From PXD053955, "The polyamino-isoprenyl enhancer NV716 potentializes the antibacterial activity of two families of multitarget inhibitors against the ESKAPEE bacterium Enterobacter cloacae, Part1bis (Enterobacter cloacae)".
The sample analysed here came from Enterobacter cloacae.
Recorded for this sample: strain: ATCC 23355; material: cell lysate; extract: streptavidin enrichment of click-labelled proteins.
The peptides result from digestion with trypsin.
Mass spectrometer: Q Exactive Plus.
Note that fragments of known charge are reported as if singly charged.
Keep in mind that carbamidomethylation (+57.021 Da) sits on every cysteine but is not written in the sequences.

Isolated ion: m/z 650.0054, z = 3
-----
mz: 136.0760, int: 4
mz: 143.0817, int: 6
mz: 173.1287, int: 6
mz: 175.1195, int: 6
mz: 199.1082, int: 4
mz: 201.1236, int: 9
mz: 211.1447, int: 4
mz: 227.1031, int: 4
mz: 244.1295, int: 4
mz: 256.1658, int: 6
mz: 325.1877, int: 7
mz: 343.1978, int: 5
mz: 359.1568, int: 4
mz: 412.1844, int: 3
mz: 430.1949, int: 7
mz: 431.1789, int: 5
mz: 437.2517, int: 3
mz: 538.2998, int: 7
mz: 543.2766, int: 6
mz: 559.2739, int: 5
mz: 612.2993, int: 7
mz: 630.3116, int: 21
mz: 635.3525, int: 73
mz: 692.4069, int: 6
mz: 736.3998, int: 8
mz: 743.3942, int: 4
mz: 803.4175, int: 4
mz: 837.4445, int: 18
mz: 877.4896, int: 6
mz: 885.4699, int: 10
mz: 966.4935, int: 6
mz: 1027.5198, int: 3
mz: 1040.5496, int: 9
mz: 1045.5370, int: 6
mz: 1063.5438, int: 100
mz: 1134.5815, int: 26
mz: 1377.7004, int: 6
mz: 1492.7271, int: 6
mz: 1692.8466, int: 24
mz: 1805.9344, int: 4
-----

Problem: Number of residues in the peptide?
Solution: Peptide length = 18 residues.

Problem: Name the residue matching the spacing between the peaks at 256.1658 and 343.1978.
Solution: Observed 87.0320, residue mass 87.0320, matched to serine (S).

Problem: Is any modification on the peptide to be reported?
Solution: None.

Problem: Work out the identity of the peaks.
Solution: 136.08 (Imm-Y), 143.08 (b2), 173.13 (internal IS-CO), 175.12 (y1), 199.11 (internal TP), 201.12 (internal IS), 227.10 (internal PE), 244.13 (internal DK), 256.17 (b3), 325.19 (b4-H2O), 343.20 (b4), 359.16 (internal DDK), 430.19 (internal DDKA), 431.18 (internal SLDD), 437.25 (y3), 538.30 (y4), 635.35 (y5), 736.40 (y6), 803.42 (y14++), 837.44 (y7), 885.47 (b9), 966.49 (y8), 1045.54 (y9-H2O), 1063.54 (y9), 1134.58 (y10), 1377.70 (y12), 1492.73 (y13), 1692.85 (y15), 1805.93 (y16)

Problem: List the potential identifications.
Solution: AAISLDDKAPETTPTVYR, 0.99

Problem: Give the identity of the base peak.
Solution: What appears at m/z 1063.5438 is y9, namely the last 9 residues (PETTPTVYR), charge 1+.

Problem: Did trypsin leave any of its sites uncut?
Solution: Missed sites: 1, after K8.

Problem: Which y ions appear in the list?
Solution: y1, y3, y4, y5, y6, y7, y8, y9, y10, y12, y13, y14, y15 and y16.

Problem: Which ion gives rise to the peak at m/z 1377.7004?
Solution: Peak m/z 1377.7004 -> y12: the last 12 residues (DKAPETTPTVYR), charge 1+.